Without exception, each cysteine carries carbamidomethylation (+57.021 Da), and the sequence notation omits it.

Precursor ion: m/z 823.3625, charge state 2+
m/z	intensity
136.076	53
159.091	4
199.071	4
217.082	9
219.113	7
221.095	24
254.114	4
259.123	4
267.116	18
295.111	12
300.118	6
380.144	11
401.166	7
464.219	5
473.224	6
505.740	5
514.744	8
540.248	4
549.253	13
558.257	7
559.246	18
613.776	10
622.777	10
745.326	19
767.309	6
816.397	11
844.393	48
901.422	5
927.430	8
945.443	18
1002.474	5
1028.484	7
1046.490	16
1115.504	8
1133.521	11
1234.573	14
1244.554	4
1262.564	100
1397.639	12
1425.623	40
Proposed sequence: TGREDWVTTSEYMA 0.99
Modified residues: none
Elemental formula: C70H104N18O26S
Theoretical neutral mass: 1644.7090 Da
Mass error: +0.9 ppm
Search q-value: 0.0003
Protein: Isocitrate dehydrogenase [NADP] (SMACR_06282, A0A8S8ZWI8)
Protein positions: 435-448
Taxon: Sordaria macrospora
Measured neutral mass: 1644.710 Da
Termini: one end was not made by the enzyme
Order not fixed by the main ion series: T1-D5, M13-A14
Fragment assignments:
136.076: immonium Y
159.091: immonium W
199.071: int SE-H2O
217.082: int SE
221.095: y2
267.116: int YM-CO
295.111: int YM
380.144: int SEY
464.219: b8-H2O++
473.224: b8++
514.744: b9-H2O++
558.257: b10-H2O++
559.246: b5
622.777: b11-H2O++
745.326: b6
816.397: a7
844.393: b7
927.430: b8-H2O
945.443: b8
1028.484: b9-H2O
1046.490: b9
1115.504: b10-H2O
1133.521: b10
1234.573: a11
1244.554: b11-H2O
1262.564: b11
1397.639: a12
1425.623: b12

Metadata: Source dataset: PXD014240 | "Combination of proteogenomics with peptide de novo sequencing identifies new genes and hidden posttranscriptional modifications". The sample was prepared from Sordaria macrospora. Experimental condition: strain: R19027 (wild type); genotype: wild type; genome: PRJNA391581; material: mycelium; time: 7 days; medium: BMM liquid medium; method: trypsin digestion, pH 8. The proteins were cleaved with trypsin.